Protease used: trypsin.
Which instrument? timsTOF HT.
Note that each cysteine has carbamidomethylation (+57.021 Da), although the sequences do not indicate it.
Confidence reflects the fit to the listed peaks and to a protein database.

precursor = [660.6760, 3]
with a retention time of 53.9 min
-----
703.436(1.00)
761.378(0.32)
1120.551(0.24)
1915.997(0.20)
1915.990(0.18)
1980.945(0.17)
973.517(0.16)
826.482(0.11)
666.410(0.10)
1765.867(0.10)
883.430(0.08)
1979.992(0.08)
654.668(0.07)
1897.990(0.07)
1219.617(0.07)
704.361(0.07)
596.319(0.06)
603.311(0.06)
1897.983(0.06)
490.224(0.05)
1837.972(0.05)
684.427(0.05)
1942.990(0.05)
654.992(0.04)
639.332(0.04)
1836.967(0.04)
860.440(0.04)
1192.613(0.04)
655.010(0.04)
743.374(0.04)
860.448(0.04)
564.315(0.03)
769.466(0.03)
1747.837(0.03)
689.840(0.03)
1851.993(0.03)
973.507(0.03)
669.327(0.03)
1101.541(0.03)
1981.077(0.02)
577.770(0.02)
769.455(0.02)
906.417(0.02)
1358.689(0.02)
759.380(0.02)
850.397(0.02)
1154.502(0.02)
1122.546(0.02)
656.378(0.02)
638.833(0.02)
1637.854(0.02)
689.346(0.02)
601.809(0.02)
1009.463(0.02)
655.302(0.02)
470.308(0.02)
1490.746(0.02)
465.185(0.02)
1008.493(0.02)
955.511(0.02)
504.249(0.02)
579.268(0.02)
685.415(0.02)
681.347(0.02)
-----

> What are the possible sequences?
  TIVRGELGM(ox)M(ox)VGTLEEGR (probable)

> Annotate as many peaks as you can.
internal LGM(ox)M(ox) 465.185
b4 470.308
y4 490.224
y9^2 504.249
y10^2 577.770
b11-NH3^2 601.809
y5 603.311
b12^2 638.833
precursor-CH4SO^3 639.332
precursor-H2O^3 654.668
precursor-NH3^3 654.992
b6 656.378
b13^2 689.346
y6 704.361
y7-H2O 743.374
y7 761.378
b7 769.455
b8 826.482
y8 860.448
y16^2 883.430
b9-H2O 955.511
b9 973.517
b10 1120.551
y10 1154.502
b11 1219.617
b14 1490.746
y16-H2O 1747.837
y16 1765.867
precursor 1979.992